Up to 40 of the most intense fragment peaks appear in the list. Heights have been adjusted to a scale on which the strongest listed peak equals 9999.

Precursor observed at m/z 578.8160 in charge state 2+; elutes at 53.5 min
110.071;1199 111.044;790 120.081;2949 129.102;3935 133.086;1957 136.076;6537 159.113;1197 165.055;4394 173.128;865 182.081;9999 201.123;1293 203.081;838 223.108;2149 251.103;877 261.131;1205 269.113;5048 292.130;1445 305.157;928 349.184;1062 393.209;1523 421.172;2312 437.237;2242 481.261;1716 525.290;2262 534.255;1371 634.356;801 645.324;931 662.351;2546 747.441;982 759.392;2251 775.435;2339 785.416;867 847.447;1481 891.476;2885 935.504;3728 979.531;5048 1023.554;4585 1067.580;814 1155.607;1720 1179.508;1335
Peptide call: KLYQEIISY (prob. 0.99)
Mods: none
Theoretical neutral mass: 1155.6176 Da
Precursor mass error: -0.1 ppm
Matched intensity: 37%
Protein's organism: Homo sapiens
Precursor neutral mass: 1155.617 Da
Stretches of unproven order: K1-E5
Assigned peaks: y1 = 182.081; Y immonium = 136.076; y2 = 269.113; b5 = 662.351; b6 = 775.435; internal YQE = 421.172; internal LYQE = 534.255; a6 = 747.441; b5-NH3 = 645.324; y2-H2O = 251.103; a5 = 634.356

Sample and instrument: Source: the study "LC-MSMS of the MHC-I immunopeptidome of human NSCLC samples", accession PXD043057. The sample was taken from Homo sapiens. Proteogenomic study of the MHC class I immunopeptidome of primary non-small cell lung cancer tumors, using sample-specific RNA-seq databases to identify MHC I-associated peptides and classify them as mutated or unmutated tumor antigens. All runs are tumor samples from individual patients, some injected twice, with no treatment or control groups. Recorded for this sample: material: lung tumor tissue; clinical group: non-small cell lung carcinoma; extract: MHC class I immunoprecipitation (W6/32), eluted peptides. Proteolytic digestion was not part of the sample preparation. Analysis was carried out on orbitrap.